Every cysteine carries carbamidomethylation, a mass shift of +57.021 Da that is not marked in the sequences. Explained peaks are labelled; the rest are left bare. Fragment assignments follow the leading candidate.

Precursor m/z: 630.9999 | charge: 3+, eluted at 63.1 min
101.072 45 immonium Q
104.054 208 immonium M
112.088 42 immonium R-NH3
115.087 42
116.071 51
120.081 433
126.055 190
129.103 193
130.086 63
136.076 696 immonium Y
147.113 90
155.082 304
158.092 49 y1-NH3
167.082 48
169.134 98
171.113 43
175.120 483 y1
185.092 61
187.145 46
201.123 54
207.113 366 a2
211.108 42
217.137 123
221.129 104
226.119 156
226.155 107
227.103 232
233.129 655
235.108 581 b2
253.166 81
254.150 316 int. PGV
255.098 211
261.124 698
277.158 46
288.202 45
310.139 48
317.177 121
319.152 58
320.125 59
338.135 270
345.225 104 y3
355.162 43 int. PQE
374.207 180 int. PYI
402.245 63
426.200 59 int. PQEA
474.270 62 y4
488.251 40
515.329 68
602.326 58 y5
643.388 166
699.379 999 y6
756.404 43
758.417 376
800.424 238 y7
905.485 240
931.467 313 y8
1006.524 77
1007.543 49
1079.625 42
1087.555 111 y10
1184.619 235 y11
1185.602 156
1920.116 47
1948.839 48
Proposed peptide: YAVPYIPGVMTPQEAVR
Assignment confidence: 99%
PTMs: none; Chemical formula: C87H135N21O24S; Explained intensity: 46%; Backbone bonds with an ion: 10 of 16; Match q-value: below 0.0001; Protein: 2-dehydro-3-deoxyphosphogluconate aldolase/4-hydroxy-2-oxoglutarate aldolase (HMPREF9195_00172, A0AA87NU34); Position in protein: 106-122

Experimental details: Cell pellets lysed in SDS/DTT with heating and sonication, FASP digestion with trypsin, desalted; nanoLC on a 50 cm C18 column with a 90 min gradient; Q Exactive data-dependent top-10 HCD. enzyme=trypsin. Acquisition was done on Q Exactive.